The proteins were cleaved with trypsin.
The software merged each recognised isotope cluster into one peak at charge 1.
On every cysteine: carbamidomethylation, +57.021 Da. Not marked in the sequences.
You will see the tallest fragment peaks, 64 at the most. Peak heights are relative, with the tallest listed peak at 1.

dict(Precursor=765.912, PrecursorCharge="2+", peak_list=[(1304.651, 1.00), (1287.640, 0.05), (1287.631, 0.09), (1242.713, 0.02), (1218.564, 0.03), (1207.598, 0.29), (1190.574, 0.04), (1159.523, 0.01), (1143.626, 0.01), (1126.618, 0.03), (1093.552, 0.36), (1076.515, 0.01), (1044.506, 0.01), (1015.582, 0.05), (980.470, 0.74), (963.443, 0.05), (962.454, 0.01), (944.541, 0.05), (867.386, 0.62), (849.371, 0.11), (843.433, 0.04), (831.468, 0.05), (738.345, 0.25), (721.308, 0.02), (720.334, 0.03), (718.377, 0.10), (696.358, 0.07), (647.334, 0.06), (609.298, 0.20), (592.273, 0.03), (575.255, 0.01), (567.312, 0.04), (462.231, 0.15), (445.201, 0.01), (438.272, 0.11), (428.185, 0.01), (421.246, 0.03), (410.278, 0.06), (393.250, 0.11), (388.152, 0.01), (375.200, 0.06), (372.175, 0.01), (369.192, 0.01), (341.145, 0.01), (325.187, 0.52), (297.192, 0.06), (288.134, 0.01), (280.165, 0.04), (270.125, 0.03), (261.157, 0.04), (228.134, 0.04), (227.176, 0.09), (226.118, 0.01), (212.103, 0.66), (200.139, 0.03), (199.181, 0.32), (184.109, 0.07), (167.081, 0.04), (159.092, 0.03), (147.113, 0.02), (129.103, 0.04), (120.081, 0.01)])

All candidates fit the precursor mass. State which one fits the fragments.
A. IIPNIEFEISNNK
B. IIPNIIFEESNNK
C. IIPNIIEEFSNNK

C

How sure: high
Fragment annotation:
120.081,F immonium
129.103,y1-H2O
147.113,y1
184.109,internal-PN-CO
199.181,a2
200.139,internal-NI-CO
212.103,internal-PN
227.176,b2
228.134,internal-NI
261.157,y2
325.187,internal-IPN
372.175,internal-IEE
375.200,y3
410.278,a4
421.246,b4-NH3
438.272,b4
445.201,y4-NH3
462.231,y4
567.312,internal-PNIIE
592.273,y5-NH3
609.298,y5
696.358,internal-PNIIEE
720.334,y6-H2O
738.345,y6
849.371,y7-H2O
867.386,y7
962.454,y8-H2O
963.443,y8-NH3
980.470,y8
1093.552,y9
1190.574,y10-NH3
1207.598,y10
1287.631,y11-NH3
1304.651,y11